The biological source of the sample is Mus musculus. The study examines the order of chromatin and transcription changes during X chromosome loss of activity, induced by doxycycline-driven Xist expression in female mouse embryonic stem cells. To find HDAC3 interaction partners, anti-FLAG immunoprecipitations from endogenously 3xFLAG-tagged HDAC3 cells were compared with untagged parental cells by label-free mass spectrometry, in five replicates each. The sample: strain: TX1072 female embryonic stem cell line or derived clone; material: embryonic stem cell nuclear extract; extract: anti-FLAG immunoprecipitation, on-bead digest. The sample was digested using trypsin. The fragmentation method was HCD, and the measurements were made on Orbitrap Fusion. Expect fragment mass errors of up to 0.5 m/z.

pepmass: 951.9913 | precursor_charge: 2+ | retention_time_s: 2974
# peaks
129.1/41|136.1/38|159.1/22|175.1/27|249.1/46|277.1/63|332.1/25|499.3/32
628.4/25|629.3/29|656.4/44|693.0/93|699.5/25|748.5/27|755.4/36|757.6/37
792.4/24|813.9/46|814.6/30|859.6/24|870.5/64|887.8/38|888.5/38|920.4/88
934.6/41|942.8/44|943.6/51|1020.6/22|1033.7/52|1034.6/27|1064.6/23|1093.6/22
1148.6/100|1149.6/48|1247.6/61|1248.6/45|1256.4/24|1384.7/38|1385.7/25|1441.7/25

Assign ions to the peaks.
mz,ion
629.3,y4
792.4,y5 +Y
920.4,y7 +GA
1033.7,y8 +L
1148.6,y9 +D
1247.6,y10 +V
1384.7,y11 +H
693.0,y11^2+
757.6,y12^2+ +E
813.9,y13^2+ +I
277.1,b2 +YI
656.4,b5 +IEH
755.4,b6 +V
129.1,y1-H2O
748.5,y12-H2O^2+
1093.6,b10-H2O
249.1,a2
628.4,a5
870.5,b7 or y14^2+
942.8,precursor-H2O^2+
1034.6,y8 13C
1149.6,y9 13C
1248.6,y10 13C
1385.7,y11 13C

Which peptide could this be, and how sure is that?
YIIEHVDLGAYYYRK
Certainty: 0.99
Close rivals: none found

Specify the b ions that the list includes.
b2, b5 and b6.

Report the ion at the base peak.
The ion y9 gives the peak at m/z 1148.6; it corresponds to the last 9 residues (DLGAYYYRK), charge 1+.